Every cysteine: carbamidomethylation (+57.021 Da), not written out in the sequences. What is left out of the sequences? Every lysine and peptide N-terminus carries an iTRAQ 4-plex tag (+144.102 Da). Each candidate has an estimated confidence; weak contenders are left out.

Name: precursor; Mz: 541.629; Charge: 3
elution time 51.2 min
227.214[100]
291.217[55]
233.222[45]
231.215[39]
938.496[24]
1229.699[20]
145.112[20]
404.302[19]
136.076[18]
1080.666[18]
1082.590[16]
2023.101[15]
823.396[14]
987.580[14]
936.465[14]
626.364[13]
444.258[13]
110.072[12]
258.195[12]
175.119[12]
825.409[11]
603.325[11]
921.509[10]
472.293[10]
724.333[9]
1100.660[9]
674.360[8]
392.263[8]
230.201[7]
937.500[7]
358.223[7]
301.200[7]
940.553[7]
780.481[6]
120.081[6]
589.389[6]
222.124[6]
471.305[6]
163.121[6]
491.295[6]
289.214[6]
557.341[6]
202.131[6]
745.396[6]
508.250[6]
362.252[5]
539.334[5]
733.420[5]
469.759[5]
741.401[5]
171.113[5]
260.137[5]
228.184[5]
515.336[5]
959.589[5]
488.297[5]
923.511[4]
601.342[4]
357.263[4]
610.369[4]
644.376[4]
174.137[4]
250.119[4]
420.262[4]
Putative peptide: DIALSYAAAN[Ammonia-loss]GGTK
How sure: 0.40
Other contenders: another sequence or form, probability 0.60
What each peak is:
- 291.217: y1
- 136.076: imm. Y
- 626.364: b5-H2O
- 444.258: b3
- 603.325: y5
- 674.360: y6
- 392.263: y2
- 557.341: b4
- 745.396: y7
- 539.334: b4-H2O
- 260.137: b1
- 488.297: y4-H2O
- 644.376: b5

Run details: Sample organism: Neisseria gonorrhoeae. Sample conditions: material: cells; medium: GC agar; time: 20 h growth; extract: whole-cell lysate, tryptic peptides; itraq channels: reference strain ATCC 49226 (114) and three cephalosporin-resistant clinical isolates (115, 116, 117). enzyme=trypsin. Instrument = Q Exactive.